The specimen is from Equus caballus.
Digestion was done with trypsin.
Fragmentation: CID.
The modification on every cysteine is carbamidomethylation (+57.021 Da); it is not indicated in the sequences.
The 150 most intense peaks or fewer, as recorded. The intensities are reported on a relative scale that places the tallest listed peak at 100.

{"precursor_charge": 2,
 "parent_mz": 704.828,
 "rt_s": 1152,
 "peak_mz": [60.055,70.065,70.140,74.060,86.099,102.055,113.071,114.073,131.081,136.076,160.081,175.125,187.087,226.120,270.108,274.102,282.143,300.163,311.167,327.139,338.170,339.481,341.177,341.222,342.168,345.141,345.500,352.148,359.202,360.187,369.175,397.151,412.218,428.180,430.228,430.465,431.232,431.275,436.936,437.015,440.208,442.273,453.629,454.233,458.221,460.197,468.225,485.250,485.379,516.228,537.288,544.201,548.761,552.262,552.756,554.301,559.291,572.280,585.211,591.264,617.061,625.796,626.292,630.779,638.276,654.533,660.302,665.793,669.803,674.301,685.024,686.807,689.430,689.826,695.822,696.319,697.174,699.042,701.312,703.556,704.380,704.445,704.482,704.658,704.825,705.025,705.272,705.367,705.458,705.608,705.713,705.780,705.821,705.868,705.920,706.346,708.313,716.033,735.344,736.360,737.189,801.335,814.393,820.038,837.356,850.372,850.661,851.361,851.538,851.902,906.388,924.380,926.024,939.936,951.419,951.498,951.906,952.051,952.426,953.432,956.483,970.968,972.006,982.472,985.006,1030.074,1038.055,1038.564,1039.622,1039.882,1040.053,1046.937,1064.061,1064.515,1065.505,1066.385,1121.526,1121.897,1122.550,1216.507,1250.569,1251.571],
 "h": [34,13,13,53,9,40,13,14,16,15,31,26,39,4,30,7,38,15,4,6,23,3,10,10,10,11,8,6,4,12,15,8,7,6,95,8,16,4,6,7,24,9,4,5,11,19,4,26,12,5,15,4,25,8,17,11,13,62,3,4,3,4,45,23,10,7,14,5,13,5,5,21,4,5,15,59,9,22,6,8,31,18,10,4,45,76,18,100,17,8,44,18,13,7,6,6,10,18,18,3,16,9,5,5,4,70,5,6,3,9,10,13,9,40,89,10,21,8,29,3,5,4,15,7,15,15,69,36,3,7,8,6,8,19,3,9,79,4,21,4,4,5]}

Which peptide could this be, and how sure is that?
{"ASEGLTDYSFYR": "90%"}

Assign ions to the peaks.
430.228 a5; 951.419 y7; 1121.526 y9; 850.372 y6; 572.280 y4; 696.319 parent-17^2; 74.060 imm T; 704.825 parent^2; 102.055 imm E; 270.108 b3-18; 485.250 y3; 440.208 b5-18; 1064.515 y8; 735.344 y5; 552.756 y9-17^2; 431.232 a5 isotope; 131.081 a2; 136.076 imm Y; 695.822 parent-18^2; 660.302 y11-18^2; 924.380 b9; 345.141 b4; 458.221 b5; 906.388 b9-18; 86.099 imm L/I; 552.262 y9-18^2; 274.102 int. SEG; 1251.571 y10 isotope; 674.301 b7; 625.796 y10^2; 837.356 b8; 468.225 y3-17; 1250.569 y10; 1216.507 b11-18

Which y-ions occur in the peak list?
y3, y4, y5, y6, y7, y8, y9 and y10.

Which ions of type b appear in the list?
b4, b5, b7, b8 and b9.

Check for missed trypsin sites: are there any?
No.

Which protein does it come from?
Izumo sperm-oocyte fusion 1 (IZUMO1, A0A3Q2KUM8), residues 189 to 200.